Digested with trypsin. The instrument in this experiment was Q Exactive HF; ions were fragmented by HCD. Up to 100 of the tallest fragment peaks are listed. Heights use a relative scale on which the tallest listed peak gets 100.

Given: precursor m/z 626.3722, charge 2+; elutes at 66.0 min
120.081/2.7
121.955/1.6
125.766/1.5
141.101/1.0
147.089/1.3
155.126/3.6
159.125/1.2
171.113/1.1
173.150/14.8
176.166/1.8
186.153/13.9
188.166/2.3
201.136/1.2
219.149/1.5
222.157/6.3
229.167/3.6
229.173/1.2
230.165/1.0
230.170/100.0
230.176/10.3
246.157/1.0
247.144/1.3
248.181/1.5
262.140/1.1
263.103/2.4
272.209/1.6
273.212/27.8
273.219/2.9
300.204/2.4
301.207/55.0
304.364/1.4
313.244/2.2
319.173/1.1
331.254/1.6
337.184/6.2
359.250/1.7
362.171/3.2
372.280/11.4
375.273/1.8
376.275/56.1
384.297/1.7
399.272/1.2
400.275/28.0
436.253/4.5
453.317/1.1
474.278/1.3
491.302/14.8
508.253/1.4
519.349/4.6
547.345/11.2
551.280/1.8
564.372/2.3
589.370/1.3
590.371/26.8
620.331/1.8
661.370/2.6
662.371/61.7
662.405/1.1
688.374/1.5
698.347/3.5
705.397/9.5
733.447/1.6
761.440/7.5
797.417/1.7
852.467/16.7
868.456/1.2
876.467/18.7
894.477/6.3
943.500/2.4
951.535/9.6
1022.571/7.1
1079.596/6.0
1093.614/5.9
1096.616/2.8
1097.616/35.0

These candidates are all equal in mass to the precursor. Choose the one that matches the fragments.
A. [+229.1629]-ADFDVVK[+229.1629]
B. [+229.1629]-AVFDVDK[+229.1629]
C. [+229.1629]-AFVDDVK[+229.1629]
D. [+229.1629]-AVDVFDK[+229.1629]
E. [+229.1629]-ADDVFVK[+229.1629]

Best fit: B

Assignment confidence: 0.99
What each peak is: 376.275 = y1+, 491.302 = y2+, 590.371 = y3+, 705.397 = y4+, 852.467 = y5+, 951.535 = y6+, 301.207 = b1+, 400.275 = b2+, 547.345 = b3+, 662.371 = b4+, 761.440 = b5+, 876.467 = b6+, 359.250 = y1-NH3+, 474.278 = y2-NH3+, 688.374 = y4-NH3+, 273.212 = a1+, 372.280 = a2+, 519.349 = a3+, 733.447 = a5+, 219.149 = int VF-CO, 247.144 = int VF, 263.103 = int FD, 362.171 = int VFD, 120.081 = imm(F), 230.170 = tag ion